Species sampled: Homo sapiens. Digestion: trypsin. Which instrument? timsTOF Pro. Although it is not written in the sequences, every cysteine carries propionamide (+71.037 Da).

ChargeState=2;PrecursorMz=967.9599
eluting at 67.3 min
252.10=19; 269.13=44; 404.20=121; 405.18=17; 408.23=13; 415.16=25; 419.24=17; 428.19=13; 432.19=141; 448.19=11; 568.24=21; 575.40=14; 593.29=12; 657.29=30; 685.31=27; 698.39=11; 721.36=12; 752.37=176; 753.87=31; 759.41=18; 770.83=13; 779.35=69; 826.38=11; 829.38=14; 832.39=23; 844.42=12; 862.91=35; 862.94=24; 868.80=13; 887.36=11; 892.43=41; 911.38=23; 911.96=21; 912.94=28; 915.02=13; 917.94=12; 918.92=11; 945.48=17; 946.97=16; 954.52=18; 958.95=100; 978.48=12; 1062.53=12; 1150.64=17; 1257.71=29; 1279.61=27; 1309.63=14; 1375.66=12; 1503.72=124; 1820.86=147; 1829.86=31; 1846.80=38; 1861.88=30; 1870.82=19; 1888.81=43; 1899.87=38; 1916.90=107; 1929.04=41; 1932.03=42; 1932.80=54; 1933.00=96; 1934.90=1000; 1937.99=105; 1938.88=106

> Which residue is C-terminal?
Residue: arginine (R).

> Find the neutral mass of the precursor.
1933.905 Da [(m/z − 1.00728) × 2].

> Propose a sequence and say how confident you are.
NPGYPQSEGLLGECMIR
Probability: 0.99

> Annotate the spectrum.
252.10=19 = b3-NH3; 269.13=44 = b3; 404.20=121 = unassigned; 405.18=17 = unassigned; 408.23=13 = unassigned; 415.16=25 = b4-NH3; 419.24=17 = y3; 428.19=13 = unassigned; 432.19=141 = b4; 448.19=11 = unassigned; 568.24=21 = unassigned; 575.40=14 = unassigned; 593.29=12 = y4; 657.29=30 = b6; 685.31=27 = unassigned; 698.39=11 = unassigned; 721.36=12 = unassigned; 752.37=176 = y13²⁺; 753.87=31 = unassigned; 759.41=18 = unassigned; 770.83=13 = unassigned; 779.35=69 = y6; 826.38=11 = unassigned; 829.38=14 = unassigned; 832.39=23 = unassigned; 844.42=12 = unassigned; 862.91=35 = unassigned; 862.94=24 = unassigned; 868.80=13 = unassigned; 887.36=11 = unassigned; 892.43=41 = y7; 911.38=23 = unassigned; 911.96=21 = unassigned; 912.94=28 = unassigned; 915.02=13 = unassigned; 917.94=12 = unassigned; 918.92=11 = unassigned; 945.48=17 = unassigned; 946.97=16 = unassigned; 954.52=18 = unassigned; 958.95=100 = p-H2O²⁺; 978.48=12 = unassigned; 1062.53=12 = y9; 1150.64=17 = unassigned; 1257.71=29 = unassigned; 1279.61=27 = unassigned; 1309.63=14 = unassigned; 1375.66=12 = unassigned; 1503.72=124 = y13; 1820.86=147 = y16; 1829.86=31 = unassigned; 1846.80=38 = unassigned; 1861.88=30 = unassigned; 1870.82=19 = unassigned; 1888.81=43 = unassigned; 1899.87=38 = unassigned; 1916.90=107 = unassigned; 1929.04=41 = unassigned; 1932.03=42 = unassigned; 1932.80=54 = unassigned; 1933.00=96 = unassigned; 1934.90=1000 = p; 1937.99=105 = unassigned; 1938.88=106 = unassigned